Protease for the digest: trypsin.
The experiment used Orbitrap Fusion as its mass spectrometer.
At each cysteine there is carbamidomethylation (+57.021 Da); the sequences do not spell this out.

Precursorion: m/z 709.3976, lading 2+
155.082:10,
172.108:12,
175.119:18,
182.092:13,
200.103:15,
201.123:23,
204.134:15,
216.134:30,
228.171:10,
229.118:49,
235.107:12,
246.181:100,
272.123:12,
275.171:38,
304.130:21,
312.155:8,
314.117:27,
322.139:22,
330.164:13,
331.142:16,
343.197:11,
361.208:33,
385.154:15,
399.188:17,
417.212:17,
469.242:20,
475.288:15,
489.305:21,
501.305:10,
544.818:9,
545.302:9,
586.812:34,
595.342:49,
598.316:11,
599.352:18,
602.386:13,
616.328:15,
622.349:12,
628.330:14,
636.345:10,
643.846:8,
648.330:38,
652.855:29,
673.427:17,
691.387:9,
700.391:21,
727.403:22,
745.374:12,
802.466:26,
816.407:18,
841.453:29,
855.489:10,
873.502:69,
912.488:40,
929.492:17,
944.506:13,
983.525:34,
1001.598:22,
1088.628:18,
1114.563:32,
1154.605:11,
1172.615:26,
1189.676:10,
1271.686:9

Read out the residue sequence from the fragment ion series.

The precursor has m/z 709.3976 and charge 2+, which gives a neutral mass of 1416.781 Da.

y series (read from the C-terminus; start 19.018, water plus a proton):
y2 246.181: +227.163 = a gap consistent with K + V
y3 361.208: +115.027 = D
y4 489.305: +128.097 = K
y5 602.386: +113.081 = L/I
y6 673.427: +71.041 = A
y7 802.466: +129.039 = E
y8 873.502: +71.036 = A
y9 1001.598: +128.096 = K
y10 1088.628: +87.030 = S
y11 1189.676: +101.048 = T
Between the last y ion and the whole peptide (MH+): 228.11 = a gap consistent with D + L/I, or E + V, or M + P

b ladder (N-terminus first), start = proton (1.007):
b2 229.118: +228.111 = a gap consistent with D + L/I, or E + V, or M + P
b3 330.164: +101.046 = T
b ion 616.328: +286.164 = an open gap
b ion 745.374: +129.046 = E
b ion 816.407: +71.033 = A
b ion 929.492: +113.085 = L/I
b ion 1172.615: +243.123 = a gap consistent with D + K, or R + S
b ion 1271.686: +99.071 = V
From: last b ion; to: whole peptide (MH+ - H2O); difference: 128.09 = K

Sequence with mass gaps: <gap 228.111>TSKAEALKDVK. L is written for L/I.

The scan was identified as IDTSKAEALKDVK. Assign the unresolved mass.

The gap of 228.111 is ID, calculated 228.111.
Peptide mass: 1416.782 Da (calculated).

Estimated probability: 99%
Annotated peaks: 201.123 = a2, 216.134 = int(SK), 228.171 = y2-18, 229.118 = b2, 246.181 = y2, 272.123 = int(AEA), 312.155 = b3-18, 330.164 = b3, 343.197 = y3-18, 361.208 = y3, 399.188 = b4-18, 489.305 = y4, 501.305 = y9^2+, 544.818 = y10^2+, 586.812 = b11^2+, 595.342 = y11^2+, 598.316 = b6-18, 602.386 = y5, 616.328 = b6, 636.345 = b12^2+, 643.846 = y12-18^2+, 652.855 = y12^2+, 673.427 = y6, 700.391 = parent-18^2+, 745.374 = b7, 802.466 = y7, 816.407 = b8, 855.489 = y8-18, 873.502 = y8, 929.492 = b9, 1001.598 = y9, 1088.628 = y10, 1154.605 = b11-18, 1172.615 = b11, 1189.676 = y11, 1271.686 = b12